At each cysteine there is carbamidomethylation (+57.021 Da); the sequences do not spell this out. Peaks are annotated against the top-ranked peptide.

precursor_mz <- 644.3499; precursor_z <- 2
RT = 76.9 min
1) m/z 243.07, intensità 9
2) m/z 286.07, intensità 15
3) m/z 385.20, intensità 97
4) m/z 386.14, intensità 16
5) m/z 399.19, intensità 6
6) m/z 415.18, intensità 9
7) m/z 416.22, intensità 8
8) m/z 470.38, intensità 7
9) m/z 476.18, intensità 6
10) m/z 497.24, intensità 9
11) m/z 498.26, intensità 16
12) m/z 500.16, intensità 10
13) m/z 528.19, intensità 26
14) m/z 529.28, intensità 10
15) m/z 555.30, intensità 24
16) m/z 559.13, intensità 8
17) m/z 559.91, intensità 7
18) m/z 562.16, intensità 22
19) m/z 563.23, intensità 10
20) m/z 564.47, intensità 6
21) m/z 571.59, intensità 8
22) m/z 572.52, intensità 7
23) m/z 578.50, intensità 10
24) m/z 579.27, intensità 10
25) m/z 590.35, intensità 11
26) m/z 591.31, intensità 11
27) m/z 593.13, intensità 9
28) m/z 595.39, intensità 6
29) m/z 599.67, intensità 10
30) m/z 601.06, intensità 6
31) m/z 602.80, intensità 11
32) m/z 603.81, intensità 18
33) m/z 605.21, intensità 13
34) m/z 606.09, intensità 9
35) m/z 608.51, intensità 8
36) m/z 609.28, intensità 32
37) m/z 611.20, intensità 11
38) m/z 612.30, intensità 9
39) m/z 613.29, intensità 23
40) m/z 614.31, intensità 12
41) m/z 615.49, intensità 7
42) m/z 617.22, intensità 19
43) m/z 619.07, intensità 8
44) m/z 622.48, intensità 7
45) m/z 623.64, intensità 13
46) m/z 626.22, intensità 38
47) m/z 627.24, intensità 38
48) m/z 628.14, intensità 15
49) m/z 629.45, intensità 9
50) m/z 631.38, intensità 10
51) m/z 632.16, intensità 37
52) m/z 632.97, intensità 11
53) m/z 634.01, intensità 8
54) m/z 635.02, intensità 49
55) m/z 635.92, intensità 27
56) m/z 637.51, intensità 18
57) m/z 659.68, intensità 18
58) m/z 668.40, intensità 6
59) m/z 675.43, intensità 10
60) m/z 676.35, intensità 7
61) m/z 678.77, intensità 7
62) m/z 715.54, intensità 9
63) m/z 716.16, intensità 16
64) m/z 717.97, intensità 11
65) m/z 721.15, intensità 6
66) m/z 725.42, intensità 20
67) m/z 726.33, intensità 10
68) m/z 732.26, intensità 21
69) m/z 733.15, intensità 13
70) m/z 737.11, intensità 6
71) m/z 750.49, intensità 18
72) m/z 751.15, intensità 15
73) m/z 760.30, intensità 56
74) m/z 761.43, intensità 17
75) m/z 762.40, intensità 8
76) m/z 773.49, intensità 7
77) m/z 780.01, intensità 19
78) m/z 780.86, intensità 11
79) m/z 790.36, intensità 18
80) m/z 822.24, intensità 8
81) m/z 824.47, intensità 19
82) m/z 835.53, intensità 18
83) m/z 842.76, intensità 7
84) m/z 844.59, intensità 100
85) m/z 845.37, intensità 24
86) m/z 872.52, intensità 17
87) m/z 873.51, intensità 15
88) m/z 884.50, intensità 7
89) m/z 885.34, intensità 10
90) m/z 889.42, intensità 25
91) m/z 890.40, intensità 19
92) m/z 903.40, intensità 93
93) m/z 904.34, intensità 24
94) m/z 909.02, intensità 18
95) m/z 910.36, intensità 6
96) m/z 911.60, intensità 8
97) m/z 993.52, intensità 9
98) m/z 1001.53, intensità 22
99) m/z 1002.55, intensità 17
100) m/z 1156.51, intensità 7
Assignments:
m/z 385.20: y3
m/z 498.26: y4
m/z 613.29: y5
m/z 760.30: y6
m/z 889.42: y7
m/z 1002.55: y8
m/z 286.07: b3
m/z 399.19: b4
m/z 528.19: b5
m/z 675.43: b6
m/z 790.36: b7
m/z 903.40: b8
m/z 595.39: y5-H2O
m/z 885.34: b8-H2O
m/z 635.02: precursor-H2O^2
m/z 386.14: y3 M+1
m/z 529.28: b5 M+1
m/z 761.43: y6 M+1
m/z 904.34: b8 M+1
Best hit: GLDLEFDIPLR (99%)
Modified residues: none
Elemental formula: C59H94N14O18
Precursor mass error: -1.4 ppm
Matched intensity: 32%
Backbone bonds with an ion: 6 of 10
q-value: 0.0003
Precursor neutral mass: 1286.685 Da
Order not shown by the fragments: G1-D3, P9-R11

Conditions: Protein cleavage by trypsin. Fragmented by CID. Fragment masses are of low resolution, good to about 0.5 m/z.